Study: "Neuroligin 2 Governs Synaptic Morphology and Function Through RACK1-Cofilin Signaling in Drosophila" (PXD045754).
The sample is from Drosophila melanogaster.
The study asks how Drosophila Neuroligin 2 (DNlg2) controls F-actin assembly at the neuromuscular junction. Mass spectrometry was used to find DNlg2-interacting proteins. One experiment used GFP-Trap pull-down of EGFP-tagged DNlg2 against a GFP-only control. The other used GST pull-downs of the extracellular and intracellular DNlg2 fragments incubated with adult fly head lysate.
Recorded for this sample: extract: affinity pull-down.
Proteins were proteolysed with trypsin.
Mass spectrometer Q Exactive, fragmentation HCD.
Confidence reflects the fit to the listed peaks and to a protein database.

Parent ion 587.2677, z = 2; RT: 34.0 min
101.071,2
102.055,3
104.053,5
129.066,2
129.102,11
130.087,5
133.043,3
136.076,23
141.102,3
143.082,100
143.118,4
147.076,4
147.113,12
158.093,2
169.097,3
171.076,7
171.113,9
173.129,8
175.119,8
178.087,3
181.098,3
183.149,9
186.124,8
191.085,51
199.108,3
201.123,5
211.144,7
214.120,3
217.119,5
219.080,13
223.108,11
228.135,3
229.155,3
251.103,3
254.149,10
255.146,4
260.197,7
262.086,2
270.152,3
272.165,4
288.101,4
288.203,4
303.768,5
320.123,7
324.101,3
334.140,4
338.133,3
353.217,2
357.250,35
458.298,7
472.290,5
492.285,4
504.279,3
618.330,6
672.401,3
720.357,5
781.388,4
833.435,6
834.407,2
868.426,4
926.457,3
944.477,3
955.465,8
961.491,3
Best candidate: SMSSYC[Carbamidomethyl]TPLK [99%]
PTMs: carbamidomethylation on C6; Calculated mass: 1172.5206 Da; Precursor mass error: +0.2 ppm; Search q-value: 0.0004; Protein match: Calcium-transporting ATPase sarcoplasmic/endoplasmic reticulum type (SERCA, P22700); Species: Drosophila melanogaster; Observed mass: 1172.521 Da
Fragment ions: a2 (191.09), y3 (357.25), imm. Y (136.08), b2 (219.08), y1 (147.11), y1-H2O (129.10), y8 (955.47), internal SSY-H2O (320.12), y2 (260.20), y4 (458.30), y5 (618.33), y1-NH3 (130.09), imm. M (104.05), y6 (781.39), y7 (868.43), b3-H2O (288.10), internal SSY (338.13), imm. C(cam) (133.04)